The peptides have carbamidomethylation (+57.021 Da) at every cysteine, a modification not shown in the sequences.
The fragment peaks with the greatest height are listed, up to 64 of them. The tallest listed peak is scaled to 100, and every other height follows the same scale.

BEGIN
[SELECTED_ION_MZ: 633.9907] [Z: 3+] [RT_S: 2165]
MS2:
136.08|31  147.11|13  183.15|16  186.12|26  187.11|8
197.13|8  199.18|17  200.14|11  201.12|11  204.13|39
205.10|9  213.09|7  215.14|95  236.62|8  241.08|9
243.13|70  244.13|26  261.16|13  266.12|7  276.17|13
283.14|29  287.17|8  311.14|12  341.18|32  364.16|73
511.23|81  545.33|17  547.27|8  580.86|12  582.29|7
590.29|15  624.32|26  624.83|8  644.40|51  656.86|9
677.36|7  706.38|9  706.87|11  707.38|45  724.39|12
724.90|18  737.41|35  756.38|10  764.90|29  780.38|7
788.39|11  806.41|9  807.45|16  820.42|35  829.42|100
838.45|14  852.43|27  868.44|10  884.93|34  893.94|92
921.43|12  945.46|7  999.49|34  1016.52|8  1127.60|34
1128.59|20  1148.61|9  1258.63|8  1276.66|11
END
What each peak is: 147.11 = y1 +K, 204.13 = y2 +G, 364.16 = y3 +C, 511.23 = y4 +F, 624.32 = y5 +I, 737.41 = y6 +L, 852.43 = y7 +D, 999.49 = y8 +F, 1127.60 = y9 +K, 656.86 = y11^2 +GK, 707.38 = y12^2 +T, 764.90 = y13^2 +D, 829.42 = y14^2 +E, 893.94 = y15^2 +E, 243.13 = b2 +IE, 582.29 = b10^2, 1276.66 = b11 +L, 186.12 = y2-H2O, 187.11 = y2-NH3, 756.38 = y13-NH3^2, 820.42 = y14-H2O^2, 884.93 = y15-H2O^2, 1258.63 = b11-H2O, 215.14 = a2, 287.17 = internal TGK
Putative peptide: IEEDTGKKFDLIFCGK (confident)
Modifications: only the fixed ones
Chemical formula: C85H134N20O27S
Intensity explained: 63%
Bonds covered: 14 of 15
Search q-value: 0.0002
Protein's organism: Anaerostipes caccae
Measured neutral mass: 1898.950 Da

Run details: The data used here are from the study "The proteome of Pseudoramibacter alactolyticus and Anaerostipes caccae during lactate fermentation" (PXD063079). The study covers Anaerostipes caccae and Pseudoramibacter alactolyticus. Conditions of this sample: material: cells; time: mid-exponential phase. Cleaved with trypsin. Mass spectrometer: Q Exactive. Fragmentation method: HCD.